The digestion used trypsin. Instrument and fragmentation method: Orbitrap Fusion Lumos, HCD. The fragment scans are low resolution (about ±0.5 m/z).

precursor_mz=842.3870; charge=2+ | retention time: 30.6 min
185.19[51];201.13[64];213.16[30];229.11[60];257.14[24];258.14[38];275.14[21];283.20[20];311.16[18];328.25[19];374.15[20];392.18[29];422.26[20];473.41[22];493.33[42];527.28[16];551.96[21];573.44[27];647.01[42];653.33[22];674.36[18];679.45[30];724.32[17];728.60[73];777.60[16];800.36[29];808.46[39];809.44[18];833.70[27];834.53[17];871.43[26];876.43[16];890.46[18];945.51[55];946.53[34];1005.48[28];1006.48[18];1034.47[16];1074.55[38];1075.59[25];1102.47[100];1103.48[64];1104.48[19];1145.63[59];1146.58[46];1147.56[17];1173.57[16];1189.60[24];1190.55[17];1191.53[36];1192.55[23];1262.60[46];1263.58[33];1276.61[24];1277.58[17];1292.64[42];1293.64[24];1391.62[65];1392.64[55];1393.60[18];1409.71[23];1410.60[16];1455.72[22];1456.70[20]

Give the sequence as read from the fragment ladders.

The 2+ precursor at m/z 842.3870 corresponds to a neutral mass of 1682.759 Da.

y-ion series, C-terminus onward, starting at 19.018 (water plus a proton):
y2 275.14: +256.12 = a gap consistent with K/Q + K/Q
y3 422.26: +147.12 = F
y4 493.33: +71.07 = A
y ion 679.45: +186.12 = a gap that could be W, or A + D, or E + G, or S + V
y ion 808.46: +129.01 = E
y ion 945.51: +137.05 = H
y ion 1074.55: +129.04 = E
y ion 1145.63: +71.08 = A
y ion 1292.64: +147.01 = F
y ion 1455.72: +163.08 = Y
From the final y ion to the full peptide (MH+): 228.05 = a gap that could be D + L/I, or E + V, or M + P, or N + N

The b-ion series, read from the N-terminus, with a start of 1.007 (one proton):
b2 229.11: +228.10 = a gap that could be D + L/I, or E + V, or M + P, or N + N
b3 392.18: +163.07 = Y
b ion 876.43: +484.25 = an unassigned stretch
b ion 1005.48: +129.05 = E
b ion 1191.53: +186.05 = a gap that could be W, or A + D, or E + G, or S + V
b ion 1262.60: +71.07 = A
b ion 1409.71: +147.11 = F
The whole peptide (MH+ - H2O) lies 256.05 above the last b ion, matching a gap consistent with K/Q + K/Q

That gives <228.10>YFAEHE<186.05>AF<256.12>; these steps do not settle the rest.

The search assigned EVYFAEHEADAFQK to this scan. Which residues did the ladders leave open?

228.10 Da is EV, whose residues add up to 228.111.
186.05 Da is AD, whose residues add up to 186.064.
256.12 Da is QK, whose residues add up to 256.154.
Calculated mass 1682.758 Da; observed 1682.759 Da.

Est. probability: 99%
Ions assigned:
y2 +QK 275.14
y3 +F 422.26
y4 +A 493.33
y6 +AD 679.45
y7 +E 808.46
y8 +H 945.51
y8 2+ 473.41
y9 +E 1074.55
y10 +A 1145.63
y10 2+ 573.44
y11 +F 1292.64
y11 2+ 647.01
y12 +Y 1455.72
y12 2+ 728.60
b2 +EV 229.11
b3 +Y 392.18
b7 876.43
b8 +E 1005.48
b10 +AD 1191.53
b11 +A 1262.60
b12 +F 1409.71
y2-H2O 257.14
b3-H2O 374.15
b10-H2O 1173.57
b12-H2O 1391.62
a2 201.13
parent-H2O 2+ 833.70
y7 isotope 809.44
y8 isotope 946.53
b8 isotope 1006.48
y9 isotope 1075.59
y10 isotope 1146.58
b10 isotope 1192.55
b11 isotope 1263.58
y11 isotope 1293.64
b12-H2O isotope 1392.64
b12 isotope 1410.60
y12 isotope 1456.70